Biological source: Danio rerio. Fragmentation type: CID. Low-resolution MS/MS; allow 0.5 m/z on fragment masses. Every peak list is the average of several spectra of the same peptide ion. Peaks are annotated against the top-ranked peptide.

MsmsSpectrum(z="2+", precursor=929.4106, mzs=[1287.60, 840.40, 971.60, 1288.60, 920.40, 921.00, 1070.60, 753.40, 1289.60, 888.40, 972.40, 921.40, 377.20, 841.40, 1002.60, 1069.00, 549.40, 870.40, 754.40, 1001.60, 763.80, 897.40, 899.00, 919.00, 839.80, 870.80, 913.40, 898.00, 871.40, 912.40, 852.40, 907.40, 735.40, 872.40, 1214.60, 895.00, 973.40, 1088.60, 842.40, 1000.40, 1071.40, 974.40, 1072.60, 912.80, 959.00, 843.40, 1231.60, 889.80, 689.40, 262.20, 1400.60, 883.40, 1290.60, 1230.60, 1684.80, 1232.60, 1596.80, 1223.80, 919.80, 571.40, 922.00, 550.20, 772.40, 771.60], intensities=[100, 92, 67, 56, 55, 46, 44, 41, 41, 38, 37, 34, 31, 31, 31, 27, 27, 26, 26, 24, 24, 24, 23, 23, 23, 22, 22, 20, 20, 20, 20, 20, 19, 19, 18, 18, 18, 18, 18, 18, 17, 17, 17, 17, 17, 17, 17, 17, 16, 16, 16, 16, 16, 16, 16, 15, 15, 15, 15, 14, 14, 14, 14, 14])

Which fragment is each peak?
* 262.20 = y2+ +SR
* 377.20 = y3+ +D
* 549.40 = y5+ +TA
* 753.40 = y7+ +GM[+15.9949]
* 840.40 = y8+ +S
* 971.60 = y9+ +M
* 1070.60 = y10+ +V
* 1230.60 = y11+ +C[+57.0215]
* 1287.60 = y12+ +G
* 1400.60 = y13+ +I
* 571.40 = b5+
* 1596.80 = b15+
* 735.40 = y7-H2O+
* 771.60 = b7-NH3+
* 870.40 = b8-NH3+
* 1000.40 = b9-H2O+
* 1001.60 = b9-NH3+
* 1088.60 = b10-NH3+
* 920.40 = prec-H2O++
* 754.40 = y7+ M+1
* 841.40 = y8+ M+1
* 972.40 = y9+ M+1
* 1071.40 = y10+ M+1
* 1288.60 = y12+ M+1

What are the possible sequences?
ITENIGC[+57.0215]VMSGM[+15.9949]TADSR
Est. probability: 99%
Other candidates: none in contention

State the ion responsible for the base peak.
It is y12+ at m/z 1287.60: the last 12 residues (GCVMSGMTADSR), charge 1+.

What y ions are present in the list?
y2, y3, y5, y7, y8, y9, y10, y11, y12 and y13.